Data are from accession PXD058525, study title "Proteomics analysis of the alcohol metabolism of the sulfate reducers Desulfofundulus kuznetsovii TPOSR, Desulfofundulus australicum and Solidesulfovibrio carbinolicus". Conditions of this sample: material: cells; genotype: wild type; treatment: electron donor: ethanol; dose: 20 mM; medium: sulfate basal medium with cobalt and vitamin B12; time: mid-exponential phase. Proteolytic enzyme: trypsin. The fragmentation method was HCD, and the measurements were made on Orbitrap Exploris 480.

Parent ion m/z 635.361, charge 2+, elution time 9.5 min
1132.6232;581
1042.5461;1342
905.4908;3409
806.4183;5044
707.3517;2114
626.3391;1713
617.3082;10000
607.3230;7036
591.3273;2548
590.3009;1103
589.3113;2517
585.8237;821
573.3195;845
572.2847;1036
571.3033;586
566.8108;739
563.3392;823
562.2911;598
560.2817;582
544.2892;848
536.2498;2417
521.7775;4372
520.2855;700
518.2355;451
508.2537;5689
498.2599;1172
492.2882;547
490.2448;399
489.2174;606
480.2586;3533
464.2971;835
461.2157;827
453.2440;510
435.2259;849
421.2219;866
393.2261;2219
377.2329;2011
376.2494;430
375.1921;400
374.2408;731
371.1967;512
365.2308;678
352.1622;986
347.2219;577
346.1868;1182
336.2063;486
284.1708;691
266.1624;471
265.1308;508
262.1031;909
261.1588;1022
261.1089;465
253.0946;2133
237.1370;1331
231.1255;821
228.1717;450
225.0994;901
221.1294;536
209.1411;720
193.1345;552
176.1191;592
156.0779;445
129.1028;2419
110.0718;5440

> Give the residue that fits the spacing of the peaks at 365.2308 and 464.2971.
That is a gap of 99.0663, so it matches valine (V) (residue mass 99.0684).

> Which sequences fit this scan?
VKHVVFVDNGR
P(correct): 0.99

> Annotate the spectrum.
mz,ion
346.19,y3
461.22,y4
560.28,y5
707.35,y6
806.42,y7
905.49,y8
453.24,y8^2
1042.55,y9
521.78,y9^2
585.82,y10^2
228.17,b2
365.23,b3
464.30,b4
347.22,b3-H2O
336.21,int. HVV
110.07,imm H

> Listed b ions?
b2, b3 and b4.

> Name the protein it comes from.
(Fe-S)-binding protein (C3Y92_09480, A0A4P6HN49, Solidesulfovibrio carbinolicus), residues 288 to 298.